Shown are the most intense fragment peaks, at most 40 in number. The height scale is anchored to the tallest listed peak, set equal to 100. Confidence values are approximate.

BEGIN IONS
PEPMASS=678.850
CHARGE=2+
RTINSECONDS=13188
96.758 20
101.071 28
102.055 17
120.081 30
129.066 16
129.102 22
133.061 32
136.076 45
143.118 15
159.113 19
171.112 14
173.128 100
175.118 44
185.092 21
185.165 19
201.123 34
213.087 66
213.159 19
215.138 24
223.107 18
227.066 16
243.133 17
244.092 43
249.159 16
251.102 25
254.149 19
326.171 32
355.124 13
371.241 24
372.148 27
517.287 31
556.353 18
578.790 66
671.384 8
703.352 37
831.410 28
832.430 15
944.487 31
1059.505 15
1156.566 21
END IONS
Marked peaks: 101.071 imm Q | 173.128 a2 | 175.118 y1 | 201.123 b2 | 244.092 internal-ADG | 326.171 internal-IPD | 372.148 internal-QADG | 517.287 y4 | 578.790 y10^2+ | 703.352 y6 | 831.410 y7 | 944.487 y8 | 1156.566 y10
Suggested sequence: SIPDLQADGWVR
Confidence: 99%
Modified residues: none; Formula: C60H93N17O19; Theoretical neutral mass: 1355.6834 Da; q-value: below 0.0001; Source protein: Transcription elongation factor SPT5 (TRIADDRAFT_32870, B3SBS3); Protein positions: 96-107; Measured neutral mass: 1355.685 Da; Residues whose order the peaks leave open: S1-I2, P3-D4, A7-D8, G9-V11

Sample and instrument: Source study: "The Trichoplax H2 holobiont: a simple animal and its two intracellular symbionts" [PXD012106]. The origin of the sample is Trichoplax sp. H2. Recorded for this sample: material: whole animals. Protease used: trypsin. Instrument used: Q Exactive. Fragmentation used: HCD.